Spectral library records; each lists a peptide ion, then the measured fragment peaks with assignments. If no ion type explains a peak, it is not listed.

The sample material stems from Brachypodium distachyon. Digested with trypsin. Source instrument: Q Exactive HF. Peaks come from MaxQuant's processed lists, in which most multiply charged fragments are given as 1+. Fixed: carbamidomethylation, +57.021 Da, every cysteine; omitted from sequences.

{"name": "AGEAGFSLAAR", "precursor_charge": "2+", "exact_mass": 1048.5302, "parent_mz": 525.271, "peak_mz": [120.081,129.066,157.133,159.077,173.093,173.128,175.119,183.076,183.113,185.128,187.071,201.087,201.124,230.113,240.100,246.155,258.109,317.194,329.145,430.277,517.310,664.376,721.399,792.438,921.472], "height": [25,35,14,16,4,8,35,5,7,3,40,14,6,11,3,7,52,8,4,12,46,27,100,55,4], "assignment": ["imm F","b2","int. LA-CO","int. GE-CO","int. EA-CO","int. SL-CO","y1","int. EA-H2O","int. SL-H2O","int. LA","int. GE","int. EA","int. SL","a3","b3-H2O","y2","b3","y3","b4","y4","y5","y6","y7","y8","y9"]}
Est. probability: 99%